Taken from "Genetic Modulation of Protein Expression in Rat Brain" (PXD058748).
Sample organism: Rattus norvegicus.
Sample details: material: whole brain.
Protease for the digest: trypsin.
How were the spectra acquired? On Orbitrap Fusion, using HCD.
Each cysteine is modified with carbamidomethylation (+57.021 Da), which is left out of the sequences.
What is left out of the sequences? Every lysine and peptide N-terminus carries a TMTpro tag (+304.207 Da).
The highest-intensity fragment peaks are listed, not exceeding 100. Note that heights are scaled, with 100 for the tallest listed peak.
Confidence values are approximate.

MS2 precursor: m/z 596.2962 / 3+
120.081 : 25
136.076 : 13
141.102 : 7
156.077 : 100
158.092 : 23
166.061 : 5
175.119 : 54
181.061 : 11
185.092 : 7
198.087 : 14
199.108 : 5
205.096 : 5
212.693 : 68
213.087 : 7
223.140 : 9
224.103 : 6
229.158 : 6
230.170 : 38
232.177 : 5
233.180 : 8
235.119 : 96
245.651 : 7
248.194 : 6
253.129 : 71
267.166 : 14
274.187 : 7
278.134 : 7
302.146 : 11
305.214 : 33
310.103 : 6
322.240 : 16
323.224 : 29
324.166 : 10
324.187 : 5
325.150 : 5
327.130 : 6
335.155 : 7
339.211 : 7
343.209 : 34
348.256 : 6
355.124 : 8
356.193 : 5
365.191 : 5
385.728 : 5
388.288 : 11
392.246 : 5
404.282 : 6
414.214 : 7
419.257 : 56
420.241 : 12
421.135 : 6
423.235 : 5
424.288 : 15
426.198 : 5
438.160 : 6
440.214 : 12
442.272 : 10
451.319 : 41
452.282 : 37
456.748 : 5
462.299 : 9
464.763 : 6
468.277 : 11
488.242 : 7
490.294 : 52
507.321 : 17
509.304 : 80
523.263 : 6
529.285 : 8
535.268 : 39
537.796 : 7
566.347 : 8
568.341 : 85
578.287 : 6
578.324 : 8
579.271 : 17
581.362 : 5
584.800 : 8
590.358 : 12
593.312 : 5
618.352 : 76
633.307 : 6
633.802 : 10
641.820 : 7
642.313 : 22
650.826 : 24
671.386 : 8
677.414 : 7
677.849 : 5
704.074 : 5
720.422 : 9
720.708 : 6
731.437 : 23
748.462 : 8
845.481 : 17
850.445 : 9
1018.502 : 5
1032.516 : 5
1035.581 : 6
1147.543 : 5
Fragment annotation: 156.077 y1, 253.129 y2, 324.166 y3, 423.235 y4, 419.257 b1, 490.294 b2, 618.352 b3, 731.437 b4, 845.481 b5, 235.119 y2-18, 325.150 y6-17^2, 462.299 a2, 590.358 a3, 356.193 int QLN, 305.214 whole tag
Assignment: NAQLNM[Oxidation]EQDVAPH
Conf.: 99%
Alternatives: nothing close
Modified residues: oxidation on M6 | Mass error: +1.5 ppm | Protein's organism: Rattus norvegicus | Precursor neutral mass: 1785.867 Da | Order not shown by the fragments: M6-D9